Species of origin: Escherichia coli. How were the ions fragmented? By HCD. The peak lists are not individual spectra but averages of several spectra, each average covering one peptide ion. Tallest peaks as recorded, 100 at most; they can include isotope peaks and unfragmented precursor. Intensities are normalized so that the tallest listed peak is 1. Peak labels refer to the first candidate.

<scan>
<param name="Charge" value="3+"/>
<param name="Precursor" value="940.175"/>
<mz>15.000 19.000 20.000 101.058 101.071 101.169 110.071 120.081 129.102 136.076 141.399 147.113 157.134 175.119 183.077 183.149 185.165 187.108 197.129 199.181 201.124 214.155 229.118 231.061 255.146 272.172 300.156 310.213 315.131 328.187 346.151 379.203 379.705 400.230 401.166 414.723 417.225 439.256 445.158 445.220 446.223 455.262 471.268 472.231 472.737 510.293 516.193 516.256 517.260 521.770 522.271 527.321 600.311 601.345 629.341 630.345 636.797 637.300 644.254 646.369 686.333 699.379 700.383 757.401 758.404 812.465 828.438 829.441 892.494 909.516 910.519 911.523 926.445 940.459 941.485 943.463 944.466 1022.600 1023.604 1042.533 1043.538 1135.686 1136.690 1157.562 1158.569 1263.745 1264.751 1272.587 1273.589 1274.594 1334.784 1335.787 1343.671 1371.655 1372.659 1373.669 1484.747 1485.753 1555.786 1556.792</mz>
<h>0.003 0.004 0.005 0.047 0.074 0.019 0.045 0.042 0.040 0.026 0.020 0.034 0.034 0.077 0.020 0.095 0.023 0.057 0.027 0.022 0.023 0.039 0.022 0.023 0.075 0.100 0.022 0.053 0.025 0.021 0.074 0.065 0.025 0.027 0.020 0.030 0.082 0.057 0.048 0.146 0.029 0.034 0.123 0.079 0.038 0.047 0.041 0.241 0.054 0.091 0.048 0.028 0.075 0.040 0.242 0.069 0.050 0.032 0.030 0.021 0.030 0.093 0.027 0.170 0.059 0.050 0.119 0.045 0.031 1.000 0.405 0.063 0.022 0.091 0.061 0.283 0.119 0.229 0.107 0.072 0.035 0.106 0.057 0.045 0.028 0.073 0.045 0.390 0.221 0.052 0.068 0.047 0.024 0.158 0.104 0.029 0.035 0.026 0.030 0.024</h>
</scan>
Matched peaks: 175.119 y1+ +R; 272.172 y2+ +P; 400.230 y3+ +Q; 471.268 y4+ +A; 600.311 y5+ +E; 699.379 y6+ +V; 812.465 y7+ +L; 909.516 y8+ +P; 455.262 y8++; 1022.600 y9+ +I; 1135.686 y10+ +L; 1263.745 y11+ +Q; 1334.784 y12+ +A; 346.151 b3+ +Q(-17.03)PH; 445.220 b4+ +V; 516.256 b5+ +A; 629.341 b6+ +I; 757.401 b7+ +Q; 379.203 b7++; 828.438 b8+ +A; 414.723 b8++; 943.463 b9+ +D; 472.231 b9++; 1042.533 b10+ +V; 521.770 b10++; 1157.562 b11+ +D; 1272.587 b12+ +D; 636.797 b12++; 1371.655 b13+ +V; 686.333 b13++; 1484.747 b14+ +L; 1555.786 b15+ +A; 255.146 y2-NH3+; 892.494 y8-NH3+; 926.445 b9-NH3+; 417.225 a4+; 601.345 a6+; 1343.671 a13+; 201.124 int VE-CO; 229.118 int VE; 231.061 int DD; 300.156 int VEA; 310.213 int PLV; 315.131 int QAD; 328.187 int DVL; 401.166 int ADVD; 439.256 int PLVE; 445.158 int DVDD; 510.293 int PLVEA; 646.369 int PHVAIQ; 101.071 imm(Q); 110.071 imm(H); 379.705 b7++ M+1; 446.223 b4+ M+1; 472.737 b9++ M+1; 517.260 b5+ M+1; 522.271 b10++ M+1; 630.345 b6+ M+1; 637.300 b12++ M+1; 700.383 y6+ M+1; 758.404 b7+ M+1; 829.441 b8+ M+1; 910.519 y8+ M+1; 911.523 y8+ M+2; 944.466 b9+ M+1; 1023.604 y9+ M+1; 1043.538 b10+ M+1; 1136.690 y10+ M+1; 1158.569 b11+ M+1; 1264.751 y11+ M+1; 1273.589 b12+ M+1; 1274.594 b12+ M+2; 1335.787 y12+ M+1; 1372.659 b13+ M+1; 1373.669 b13+ M+2; 1485.753 b14+ M+1; 1556.792 b15+ M+1
Possible sequences:
1) Q(-17.03)PHVAIQADVDDVLAQLIPLVEAQPR (confidence 0.99)
Formula: C126H204N34O39; Calculated monoisotopic mass: 2817.5025 Da; Explained intensity: 90%; Protein: Acetolactate synthase isozyme 1 large subunit (ilvB, P08142); Protein positions: 318-343